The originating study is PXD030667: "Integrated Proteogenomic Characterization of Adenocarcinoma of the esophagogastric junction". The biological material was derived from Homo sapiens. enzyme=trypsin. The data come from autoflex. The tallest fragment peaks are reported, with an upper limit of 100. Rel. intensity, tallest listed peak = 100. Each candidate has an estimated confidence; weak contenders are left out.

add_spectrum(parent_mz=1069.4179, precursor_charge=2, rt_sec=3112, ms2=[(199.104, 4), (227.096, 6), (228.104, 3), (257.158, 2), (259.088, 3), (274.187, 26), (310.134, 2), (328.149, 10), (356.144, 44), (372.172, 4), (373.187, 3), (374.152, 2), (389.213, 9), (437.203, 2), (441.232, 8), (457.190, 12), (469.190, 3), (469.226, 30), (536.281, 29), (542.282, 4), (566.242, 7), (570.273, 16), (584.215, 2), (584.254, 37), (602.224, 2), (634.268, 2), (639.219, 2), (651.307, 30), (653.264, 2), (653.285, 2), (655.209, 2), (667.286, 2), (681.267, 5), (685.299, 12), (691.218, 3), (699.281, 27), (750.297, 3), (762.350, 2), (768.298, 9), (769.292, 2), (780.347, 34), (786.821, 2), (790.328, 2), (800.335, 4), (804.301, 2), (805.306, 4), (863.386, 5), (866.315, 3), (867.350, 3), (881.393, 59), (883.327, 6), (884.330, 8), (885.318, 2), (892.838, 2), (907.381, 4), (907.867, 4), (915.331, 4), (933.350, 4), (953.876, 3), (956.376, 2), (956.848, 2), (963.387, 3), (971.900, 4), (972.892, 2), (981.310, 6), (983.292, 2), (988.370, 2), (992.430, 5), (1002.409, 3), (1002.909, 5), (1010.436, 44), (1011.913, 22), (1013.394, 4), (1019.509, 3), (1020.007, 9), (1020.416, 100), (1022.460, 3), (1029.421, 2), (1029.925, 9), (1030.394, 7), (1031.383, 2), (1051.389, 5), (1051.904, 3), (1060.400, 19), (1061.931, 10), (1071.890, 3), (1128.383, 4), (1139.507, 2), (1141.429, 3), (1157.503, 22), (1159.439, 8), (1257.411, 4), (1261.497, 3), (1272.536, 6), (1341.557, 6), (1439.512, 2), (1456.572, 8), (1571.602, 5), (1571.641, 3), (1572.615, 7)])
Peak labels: 274.187 -> y(2) +VR, 389.213 -> y(3) +D, 536.281 -> y(4) +F, 651.307 -> y(5) +D, 780.347 -> y(6) +E, 881.393 -> y(7) +T, 1010.436 -> y(8) +E, 1157.503 -> y(9) +F, 1272.536 -> y(10) +D, 1439.512 -> y(11) +S[Phospho], 356.144 -> b(3) +PEE, 469.226 -> b(4) +L, 584.254 -> b(5) +D, 699.281 -> b(6) +D, 981.310 -> b(8) +S[Phospho]D, 1128.383 -> b(9) +F, 1257.411 -> b(10) +E, 257.158 -> y(2)-NH3, 762.350 -> y(6)-H2O, 863.386 -> y(7)-H2O, 992.430 -> y(8)-H2O, 1139.507 -> y(9)-H2O, 1341.557 -> y(11)-H3PO4, 1456.572 -> y(12)-H3PO4, 1571.602 -> y(13)-H3PO4, 907.381 -> y(15)-H3PO4 2+, 971.900 -> y(16)-H3PO4 2+, 566.242 -> b(5)-H2O, 681.267 -> b(6)-H2O, 768.298 -> b(7)-H3PO4, 883.327 -> b(8)-H3PO4, 1030.394 -> b(9)-H3PO4, 1159.439 -> b(10)-H3PO4, 199.104 -> a(2), 328.149 -> a(3), 441.232 -> a(4), 1020.416 -> prec-H3PO4 2+, 1060.400 -> prec-H2O 2+, 372.172 -> int. EEL, 1572.615 -> y(13)-H3PO4 M+1
Sequence: PEELDDS[Phospho]DFETEDFDVR (prob. 99%)
Modifications: phosphorylation on S7
Elemental formula: C87H125N20O41P
Mass error: +7.7 ppm
Cleavages seen: 13 of 16
From protein: Catenin alpha-1 (CTNNA1, P35221)
Species: Homo sapiens
Peptide ends: one end was not made by the enzyme
Order not shown by the fragments: P1-E3, V16-R17